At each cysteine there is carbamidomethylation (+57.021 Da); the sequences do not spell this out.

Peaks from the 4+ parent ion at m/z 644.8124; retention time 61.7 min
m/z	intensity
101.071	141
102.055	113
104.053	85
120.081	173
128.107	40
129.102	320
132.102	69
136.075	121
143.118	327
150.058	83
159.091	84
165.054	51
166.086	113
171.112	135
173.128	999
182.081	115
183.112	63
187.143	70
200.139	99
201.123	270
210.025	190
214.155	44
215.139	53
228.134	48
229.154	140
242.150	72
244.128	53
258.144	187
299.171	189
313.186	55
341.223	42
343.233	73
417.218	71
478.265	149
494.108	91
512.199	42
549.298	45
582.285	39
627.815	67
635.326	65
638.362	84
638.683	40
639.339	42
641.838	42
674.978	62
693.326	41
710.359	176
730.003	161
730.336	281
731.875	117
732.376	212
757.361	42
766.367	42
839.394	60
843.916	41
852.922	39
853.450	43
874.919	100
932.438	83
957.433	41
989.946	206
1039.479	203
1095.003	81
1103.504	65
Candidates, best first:
- SIGIQVDDAEEPDKTGEN(deam)KAPSKF (80%)
Precursor neutral mass: 2575.220 Da
Ion assignments: 166.086 y1; 478.265 y4; 549.298 y5; 710.359 y13++; 839.394 y15++; 874.919 y16++; 932.438 y17++; 989.946 y18++; 1039.479 y19++; 693.326 y19+++; 1103.504 y20++; 201.123 b2; 258.144 b3; 766.367 y14-NH3++; 1095.003 y20-NH3++; 183.112 b2-H2O; 173.128 a2; 143.118 int(IG-CO); 171.112 int(IG); 200.139 int(KA); 214.155 int(IQ-CO); 228.134 int(QV); 242.150 int(IQ); 244.128 int(DK); 299.171 int(GIQ); 313.186 int(PSK); 101.071 imm. Q; 102.055 imm. E; 120.081 imm. F

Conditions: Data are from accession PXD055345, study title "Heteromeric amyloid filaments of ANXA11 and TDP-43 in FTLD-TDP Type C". The sample was prepared from Homo sapiens. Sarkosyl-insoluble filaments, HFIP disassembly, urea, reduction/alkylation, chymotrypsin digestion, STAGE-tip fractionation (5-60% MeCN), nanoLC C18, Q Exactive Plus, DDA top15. The sample: material: prefrontal cortex, sarkosyl-insoluble filament extract; clinical group: FTLD-TDP type C; extract: sarkosyl-insoluble, chymotrypsin digest; fraction: 1. Digestion was done with chymotrypsin. Instrument: Q Exactive Plus (fragmentation by HCD).